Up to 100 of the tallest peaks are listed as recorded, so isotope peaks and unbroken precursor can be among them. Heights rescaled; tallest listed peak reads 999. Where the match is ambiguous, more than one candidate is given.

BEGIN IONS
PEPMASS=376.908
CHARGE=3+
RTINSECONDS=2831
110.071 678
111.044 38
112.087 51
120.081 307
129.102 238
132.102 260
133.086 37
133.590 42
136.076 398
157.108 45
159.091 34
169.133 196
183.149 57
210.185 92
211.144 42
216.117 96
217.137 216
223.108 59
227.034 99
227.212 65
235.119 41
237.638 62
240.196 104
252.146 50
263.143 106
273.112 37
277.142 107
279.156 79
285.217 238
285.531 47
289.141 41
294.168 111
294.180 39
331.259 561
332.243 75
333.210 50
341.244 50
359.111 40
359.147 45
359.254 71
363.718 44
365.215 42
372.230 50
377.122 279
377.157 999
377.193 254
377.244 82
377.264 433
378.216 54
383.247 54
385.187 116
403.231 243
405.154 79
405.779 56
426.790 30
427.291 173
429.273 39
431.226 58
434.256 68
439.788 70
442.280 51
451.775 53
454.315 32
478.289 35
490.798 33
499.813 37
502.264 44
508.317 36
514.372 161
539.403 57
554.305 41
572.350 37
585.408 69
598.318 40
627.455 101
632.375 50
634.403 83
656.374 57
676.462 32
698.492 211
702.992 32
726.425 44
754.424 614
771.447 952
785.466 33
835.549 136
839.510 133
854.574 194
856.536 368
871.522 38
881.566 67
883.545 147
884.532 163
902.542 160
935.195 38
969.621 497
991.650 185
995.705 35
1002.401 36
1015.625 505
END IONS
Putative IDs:
* HRHALRLLI, probability 0.99
PTMs: none; Explained intensity: 34%; Bond coverage: 8 of 8; Protein: Negative elongation factor B (NELFB, Q8WX92); Position in protein: 501-509; Protein's organism: Homo sapiens; Residues the ladder does not order: none
What each peak is:
- Imm-H, 110.071
- Imm-R-NH3, 112.087
- y1, 132.102
- b3^2, 216.117
- b2-NH3, 277.142
- b2, 294.168
- a3, 403.231
- b3, 431.226
- b7-NH3^2, 434.256
- int. ALRL, 454.315
- int. RHAL, 478.289
- b8-NH3^2, 490.798
- b4, 502.264
- y4, 514.372
- b5-NH3, 598.318
- y5, 627.455
- y6, 698.492
- b6-NH3, 754.424
- b6, 771.447
- y7, 835.549
- a7, 856.536
- b7, 884.532
- y8, 991.650

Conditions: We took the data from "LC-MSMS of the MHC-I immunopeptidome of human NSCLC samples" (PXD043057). Sample species: Homo sapiens. Digestion enzyme: none used. Source instrument: orbitrap.